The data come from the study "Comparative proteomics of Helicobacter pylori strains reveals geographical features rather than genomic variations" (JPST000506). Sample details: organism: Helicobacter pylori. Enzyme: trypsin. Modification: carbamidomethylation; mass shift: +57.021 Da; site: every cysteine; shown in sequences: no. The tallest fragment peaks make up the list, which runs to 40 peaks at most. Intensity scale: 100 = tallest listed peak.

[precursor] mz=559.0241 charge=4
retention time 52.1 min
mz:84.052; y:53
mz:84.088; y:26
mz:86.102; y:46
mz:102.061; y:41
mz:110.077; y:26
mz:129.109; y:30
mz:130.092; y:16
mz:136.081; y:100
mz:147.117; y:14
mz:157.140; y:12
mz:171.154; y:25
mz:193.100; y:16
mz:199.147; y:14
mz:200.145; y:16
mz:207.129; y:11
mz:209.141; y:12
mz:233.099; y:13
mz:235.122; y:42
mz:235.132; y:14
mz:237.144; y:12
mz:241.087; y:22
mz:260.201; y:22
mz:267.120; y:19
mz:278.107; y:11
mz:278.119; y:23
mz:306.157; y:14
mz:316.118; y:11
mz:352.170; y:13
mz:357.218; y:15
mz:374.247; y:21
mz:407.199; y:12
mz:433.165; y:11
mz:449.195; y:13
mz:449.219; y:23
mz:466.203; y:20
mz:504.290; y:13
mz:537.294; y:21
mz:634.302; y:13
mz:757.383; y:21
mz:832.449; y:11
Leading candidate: VVAPHVDNLGSEEEGYYNLK, 0.90
Modifications: none
Calculated monoisotopic mass: 2232.0699 Da
Error: -1.2 ppm
Order taken from the database: A3-H5, V6-N8, L9-E14, G15-Y16
Peaks accounted for: 171.154 = a2 | 449.219 = internal PHVD | 260.201 = y2 | 757.383 = y6 | 374.247 = y3 | 537.294 = y4 | 130.092 = y1-NH3 | 357.218 = y3-NH3 | 306.157 = internal APH | 199.147 = b2 | 147.117 = y1 | 504.290 = b5 | 352.170 = internal HVD | 316.118 = internal EEG | 832.449 = b8